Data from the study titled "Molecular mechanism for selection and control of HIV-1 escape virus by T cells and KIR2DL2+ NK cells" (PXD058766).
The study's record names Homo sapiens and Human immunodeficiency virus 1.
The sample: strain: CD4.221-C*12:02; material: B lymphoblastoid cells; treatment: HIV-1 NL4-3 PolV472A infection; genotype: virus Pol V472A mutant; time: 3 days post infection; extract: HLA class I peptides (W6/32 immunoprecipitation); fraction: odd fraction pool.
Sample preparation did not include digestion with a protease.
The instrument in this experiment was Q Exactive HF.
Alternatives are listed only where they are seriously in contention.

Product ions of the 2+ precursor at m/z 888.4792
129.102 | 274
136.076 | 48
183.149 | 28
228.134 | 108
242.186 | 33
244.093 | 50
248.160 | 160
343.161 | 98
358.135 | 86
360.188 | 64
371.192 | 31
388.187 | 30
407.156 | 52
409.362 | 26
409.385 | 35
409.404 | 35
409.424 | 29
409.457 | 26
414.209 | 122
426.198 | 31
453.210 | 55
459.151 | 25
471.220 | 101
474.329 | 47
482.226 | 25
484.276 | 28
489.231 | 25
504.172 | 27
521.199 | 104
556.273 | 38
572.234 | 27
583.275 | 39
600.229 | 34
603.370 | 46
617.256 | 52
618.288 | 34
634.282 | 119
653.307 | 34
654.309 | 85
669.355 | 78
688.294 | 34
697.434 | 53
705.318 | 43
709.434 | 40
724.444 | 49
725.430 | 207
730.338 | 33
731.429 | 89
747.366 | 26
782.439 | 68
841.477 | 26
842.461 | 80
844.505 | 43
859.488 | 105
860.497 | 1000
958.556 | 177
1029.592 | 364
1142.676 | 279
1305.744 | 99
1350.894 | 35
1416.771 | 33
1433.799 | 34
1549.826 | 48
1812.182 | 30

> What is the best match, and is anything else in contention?
INDQYIAVQGAELIKT
Assignment confidence: 99%

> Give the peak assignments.
- y10, 1029.59
- y11, 1142.68
- y9, 958.56
- y2, 248.16
- b5, 634.28
- b2, 228.13
- y8, 859.49
- int. NDQY, 521.20
- b4, 471.22
- y12, 1305.74
- b3, 343.16
- y7, 731.43
- int. NDQ, 358.14
- y8-NH3, 842.46
- b4-H2O, 453.21
- int. DQY, 407.16
- b5-NH3, 617.26
- int. DQ, 244.09
- imm(Y), 136.08
- y4, 474.33
- y5, 603.37
- y13, 1433.80
- int. IK, 242.19
- b6-NH3, 730.34
- y13-NH3, 1416.77
- int. GAEL, 371.19
- b6, 747.37
- y8-H2O, 841.48

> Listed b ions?
b2, b3, b4, b5 and b6.